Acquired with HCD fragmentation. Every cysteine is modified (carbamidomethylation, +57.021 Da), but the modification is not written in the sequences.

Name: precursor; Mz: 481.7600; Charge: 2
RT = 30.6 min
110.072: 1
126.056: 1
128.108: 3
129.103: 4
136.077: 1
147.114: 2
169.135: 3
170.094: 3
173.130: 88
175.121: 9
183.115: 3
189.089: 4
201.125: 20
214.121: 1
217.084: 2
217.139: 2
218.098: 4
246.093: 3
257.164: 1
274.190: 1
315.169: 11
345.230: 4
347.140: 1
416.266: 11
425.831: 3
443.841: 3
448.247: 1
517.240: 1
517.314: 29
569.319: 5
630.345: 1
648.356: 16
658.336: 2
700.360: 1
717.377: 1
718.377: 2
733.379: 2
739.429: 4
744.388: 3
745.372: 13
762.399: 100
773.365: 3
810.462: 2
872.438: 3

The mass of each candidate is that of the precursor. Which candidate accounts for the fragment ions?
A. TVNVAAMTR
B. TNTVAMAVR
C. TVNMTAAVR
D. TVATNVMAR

TVNMTAAVR, option C. b and y ion matches: 5 for A, 3 for B, 9 for C and 3 for D.

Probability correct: 0.99
Peak identities:
  173.130 a_2
  175.121 y_1
  183.115 b_2-H2O
  201.125 b_2
  214.121 int(VN)
  218.098 int(NM-CO)
  246.093 int(NM)
  257.164 y_2-NH3
  274.190 y_2
  315.169 b_3
  345.230 y_3
  347.140 int(NMT)
  416.266 y_4
  517.314 y_5
  630.345 y_6-H2O
  648.356 y_6
  744.388 y_7-H2O
  745.372 y_7-NH3
  762.399 y_7